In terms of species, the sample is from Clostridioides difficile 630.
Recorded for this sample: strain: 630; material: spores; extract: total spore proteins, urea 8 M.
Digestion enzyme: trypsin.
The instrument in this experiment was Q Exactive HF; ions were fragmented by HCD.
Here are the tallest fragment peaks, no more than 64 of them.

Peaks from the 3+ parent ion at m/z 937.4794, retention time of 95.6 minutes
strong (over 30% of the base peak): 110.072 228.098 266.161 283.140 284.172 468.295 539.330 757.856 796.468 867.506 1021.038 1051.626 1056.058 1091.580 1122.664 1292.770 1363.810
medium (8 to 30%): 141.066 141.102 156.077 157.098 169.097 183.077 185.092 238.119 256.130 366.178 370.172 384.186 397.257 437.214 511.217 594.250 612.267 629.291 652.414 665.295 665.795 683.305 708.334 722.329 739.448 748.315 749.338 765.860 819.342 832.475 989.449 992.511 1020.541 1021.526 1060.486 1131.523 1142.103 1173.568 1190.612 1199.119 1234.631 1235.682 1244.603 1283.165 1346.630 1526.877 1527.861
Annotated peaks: 284.17 y2, 397.26 y3, 468.30 y4, 539.33 y5, 652.41 y6, 739.45 y7, 796.47 y8, 867.51 y9, 1051.63 y11, 1122.66 y12, 1292.77 y14, 1363.81 y15, 1526.88 y16, 832.48 y17 2+, 1020.54 y21 2+, 1056.06 y22 2+, 1091.58 y23 2+, 1142.10 y24 2+, 1199.12 y25 2+, 1234.63 y26 2+, 1283.17 y27 2+, 629.29 b7, 266.16 y2-H2O, 1190.61 y25-NH3 2+, 141.07 b2-H2O, 228.10 b3-H2O, 511.22 b6-NH3, 612.27 b7-NH3, 683.31 b8-NH3, 141.10 int. PA-CO, 157.10 int. SP-CO, 169.10 int. PA, 185.09 int. SP, 238.12 int. SPA-H2O, 256.13 int. SPA, 283.14 int. PAN, 370.17 int. SPAN, 384.19 int. PANT, 110.07 H immonium, 1021.04 y21 2+ isotope
Proposed peptide: GTSPANTAAGFGDHYAGLALAAGSLAALHK (prob. 99%)
PTMs: none
Precursor mass error: +0.6 ppm
Explained intensity: 77%
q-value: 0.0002
Source protein: (R)-2-hydroxy-4-methylpentanoate CoA-transferase (hadA, Q5U921)
Location: 159-188
Organism: Clostridioides difficile
Measured neutral mass: 2809.416 Da